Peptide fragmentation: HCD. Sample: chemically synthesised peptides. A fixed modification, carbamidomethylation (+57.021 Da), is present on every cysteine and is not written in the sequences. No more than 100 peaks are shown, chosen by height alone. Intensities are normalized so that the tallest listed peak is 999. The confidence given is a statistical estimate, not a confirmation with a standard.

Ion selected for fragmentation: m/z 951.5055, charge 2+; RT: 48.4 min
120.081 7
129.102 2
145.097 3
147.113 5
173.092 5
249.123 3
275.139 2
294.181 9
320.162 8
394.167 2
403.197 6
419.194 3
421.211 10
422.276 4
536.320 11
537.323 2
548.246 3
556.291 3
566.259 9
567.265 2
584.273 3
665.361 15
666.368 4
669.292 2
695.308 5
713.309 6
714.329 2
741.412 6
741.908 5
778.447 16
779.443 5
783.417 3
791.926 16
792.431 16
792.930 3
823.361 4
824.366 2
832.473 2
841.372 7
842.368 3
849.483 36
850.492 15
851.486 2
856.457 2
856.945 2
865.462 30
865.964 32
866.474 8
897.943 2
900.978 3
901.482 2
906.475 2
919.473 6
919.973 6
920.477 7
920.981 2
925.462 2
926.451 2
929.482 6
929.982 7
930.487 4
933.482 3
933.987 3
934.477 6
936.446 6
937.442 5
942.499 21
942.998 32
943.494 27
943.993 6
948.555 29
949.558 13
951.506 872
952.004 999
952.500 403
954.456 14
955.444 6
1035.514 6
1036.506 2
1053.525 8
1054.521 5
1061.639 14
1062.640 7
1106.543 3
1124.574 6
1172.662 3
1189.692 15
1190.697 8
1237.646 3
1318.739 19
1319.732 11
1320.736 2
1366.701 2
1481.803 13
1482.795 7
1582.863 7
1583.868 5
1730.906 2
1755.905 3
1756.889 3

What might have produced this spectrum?
TAFTYEQLVALENKFK
Estimated probability: 0.99

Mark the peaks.
* 120.081 = imm. F
* 129.102 = y1-H2O
* 145.097 = a2
* 147.113 = y1
* 173.092 = b2
* 249.123 = int FT
* 294.181 = y2
* 320.162 = b3
* 403.197 = b4-H2O
* 421.211 = b4
* 422.276 = y3
* 536.320 = y4
* 537.323 = y4 isotope
* 566.259 = b5-H2O
* 567.265 = b5-H2O isotope
* 584.273 = b5
* 665.361 = y5
* 666.368 = y5 isotope
* 695.308 = b6-H2O
* 713.309 = b6
* 741.412 = y12^2+
* 741.908 = y12^2+ isotope
* 778.447 = y6
* 783.417 = y13-NH3^2+
* 791.926 = y13^2+
* 792.431 = y13^2+ isotope
* 792.930 = y13^2+ 2nd isotope
* 823.361 = b7-H2O
* 824.366 = b7-H2O isotope
* 841.372 = b7
* 849.483 = y7
* 850.492 = y7 isotope
* 856.457 = y14-H2O^2+
* 856.945 = y14-NH3^2+
* 865.462 = y14^2+
* 865.964 = y14^2+ isotope
* 900.978 = y15^2+
* 901.482 = y15^2+ isotope
* 936.446 = b8-H2O
* 937.442 = b8-H2O isotope
* 942.499 = precursor-H2O^2+
* 942.998 = precursor-NH3^2+
* 943.494 = precursor-NH3^2+ isotope
* 943.993 = precursor-NH3^2+ 2nd isotope
* 948.555 = y8
* 949.558 = y8 isotope
* 951.506 = precursor^2+
* 952.004 = precursor^2+ isotope
* 952.500 = precursor^2+ 2nd isotope
* 954.456 = b8
* 1035.514 = b9-H2O
* 1053.525 = b9
* 1054.521 = b9 isotope
* 1061.639 = y9
* 1062.640 = y9 isotope
* 1106.543 = b10-H2O
* 1124.574 = b10
* 1172.662 = y10-NH3
* 1189.692 = y10
* 1190.697 = y10 isotope
* 1237.646 = b11
* 1318.739 = y11
* 1319.732 = y11 isotope
* 1320.736 = y11 2nd isotope
* 1366.701 = b12
* 1481.803 = y12
* 1482.795 = y12 isotope
* 1582.863 = y13
* 1583.868 = y13 isotope
* 1755.905 = b15

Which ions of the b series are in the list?
b2, b3, b4, b5, b6, b7, b8, b9, b10, b11, b12 and b15.

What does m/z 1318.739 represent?
Assignment for m/z 1318.739: y11, i.e. the last 11 residues (EQLVALENKFK), charge 1+.

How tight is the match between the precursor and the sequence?
Theory gives m/z 951.5040; the error is then +1.6 ppm.

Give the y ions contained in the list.
y1, y2, y3, y4, y5, y6, y7, y8, y9, y10, y11, y12, y13, y14 and y15.